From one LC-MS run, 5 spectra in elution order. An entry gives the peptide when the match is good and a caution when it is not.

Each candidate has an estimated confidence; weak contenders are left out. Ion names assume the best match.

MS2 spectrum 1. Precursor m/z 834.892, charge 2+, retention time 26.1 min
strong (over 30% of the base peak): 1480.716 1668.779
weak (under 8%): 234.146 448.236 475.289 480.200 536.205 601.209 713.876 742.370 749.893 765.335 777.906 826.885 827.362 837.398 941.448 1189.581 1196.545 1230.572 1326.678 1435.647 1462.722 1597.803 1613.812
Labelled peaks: 234.146: y2 +SK | 475.289: y4 +QI | 1189.581: y10 | 1480.716: y13 +PGH | 480.200: b5 | 765.335: b8 +GVE | 1435.647: b13 | 1462.722: y13-18 | 1668.779: prec
ID: GMPGHGVEWNEQISK
How sure: probable
Calculated mass: 1667.7726 Da
Neutral mass: 1667.769 Da

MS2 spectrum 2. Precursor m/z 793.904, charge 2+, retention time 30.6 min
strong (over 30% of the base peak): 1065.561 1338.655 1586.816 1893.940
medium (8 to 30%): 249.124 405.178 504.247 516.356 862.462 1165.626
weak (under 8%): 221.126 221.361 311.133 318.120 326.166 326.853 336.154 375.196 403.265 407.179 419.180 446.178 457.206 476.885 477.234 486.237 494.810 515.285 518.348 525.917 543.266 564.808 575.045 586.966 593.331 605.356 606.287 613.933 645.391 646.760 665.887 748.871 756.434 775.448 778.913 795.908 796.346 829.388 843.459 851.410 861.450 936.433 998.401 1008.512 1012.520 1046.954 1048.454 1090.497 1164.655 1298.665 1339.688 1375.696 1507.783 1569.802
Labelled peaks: 403.265: y3 +QKK | 516.356: y4 +L | 645.391: y5 +E | 1065.561: y9 | 249.124: b2 +TF | 336.154: b3 +S | 756.434: y6-18 | 843.459: y7-18 | 405.178: b4-18 | 504.247: b5-18 | 221.126: a2 | 1586.816: prec
ID: TFSSVGFSEELQKK
How sure: probable
Calculated mass: 1585.7988 Da
Protein match: Ribosomal RNA large subunit methyltransferase H (rlmH, A5FE53)
Neutral mass: 1585.793 Da

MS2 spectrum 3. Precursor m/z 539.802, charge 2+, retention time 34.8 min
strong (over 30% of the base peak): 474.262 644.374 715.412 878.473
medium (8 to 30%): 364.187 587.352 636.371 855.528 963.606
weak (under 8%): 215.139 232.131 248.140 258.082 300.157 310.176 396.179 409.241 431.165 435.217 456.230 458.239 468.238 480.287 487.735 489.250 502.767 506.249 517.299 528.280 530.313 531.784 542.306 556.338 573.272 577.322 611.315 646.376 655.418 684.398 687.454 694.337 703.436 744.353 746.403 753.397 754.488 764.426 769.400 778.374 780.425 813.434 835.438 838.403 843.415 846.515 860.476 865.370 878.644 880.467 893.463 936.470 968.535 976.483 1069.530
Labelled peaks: 587.352: y5 | 644.374: y6 +G | 715.412: y7 +A | 878.473: y8 +Y | 364.187: b3 +SIY | 300.157: int. GIE
ID: SIYAGIEIGR
How sure: confident
Calculated mass: 1077.5819 Da
Neutral mass: 1077.589 Da

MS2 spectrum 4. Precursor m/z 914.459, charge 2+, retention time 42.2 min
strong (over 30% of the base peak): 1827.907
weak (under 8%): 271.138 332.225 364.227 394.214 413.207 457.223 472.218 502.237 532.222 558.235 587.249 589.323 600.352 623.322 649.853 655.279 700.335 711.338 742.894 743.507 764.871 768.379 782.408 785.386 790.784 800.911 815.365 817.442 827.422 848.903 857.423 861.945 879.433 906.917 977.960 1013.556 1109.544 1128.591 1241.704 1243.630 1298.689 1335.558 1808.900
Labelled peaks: 332.225: y3 +GKK | 589.323: y6 +GAE | 817.442: y8 +VE | 1013.556: y10 +VP | 1128.591: y11 +D | 1298.689: y13 +GI | 649.853: y13^2+ | 742.894: y14^2+ +W | 587.249: b5 | 700.335: b6 +I | 815.365: b7 +D | 1827.907: prec
ID: DLDWGIDVPVEGAEGKK
How sure: confident
Calculated mass: 1826.9050 Da
Protein match: Methionine--tRNA ligase (metG, A5FLM7)
Neutral mass: 1826.903 Da

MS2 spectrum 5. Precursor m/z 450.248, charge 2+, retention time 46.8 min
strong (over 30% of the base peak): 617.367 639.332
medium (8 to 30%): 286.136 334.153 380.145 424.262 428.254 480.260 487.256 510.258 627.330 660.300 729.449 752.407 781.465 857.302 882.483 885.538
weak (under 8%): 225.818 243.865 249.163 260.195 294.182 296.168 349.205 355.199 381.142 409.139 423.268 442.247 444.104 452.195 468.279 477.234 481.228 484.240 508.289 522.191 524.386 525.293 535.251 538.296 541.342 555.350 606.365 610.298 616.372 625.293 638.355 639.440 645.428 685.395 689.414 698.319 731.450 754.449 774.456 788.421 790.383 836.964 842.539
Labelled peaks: 260.195: y2 +IK | 423.268: y3 +Y | 639.332: y5 +DT | 752.407: y6 +I | 477.234: b4 | 380.145: int. DTY
ID: FIDTYIK
How sure: likely
Neutral mass: 898.481 Da

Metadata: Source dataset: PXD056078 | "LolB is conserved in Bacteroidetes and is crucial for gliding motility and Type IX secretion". The biological material was derived from Flavobacterium johnsoniae. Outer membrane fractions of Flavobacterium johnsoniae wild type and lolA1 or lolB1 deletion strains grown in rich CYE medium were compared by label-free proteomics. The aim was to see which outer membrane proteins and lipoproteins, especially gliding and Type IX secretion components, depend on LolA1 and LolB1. For digestion, trypsin was used. The data come from timsTOF Pro.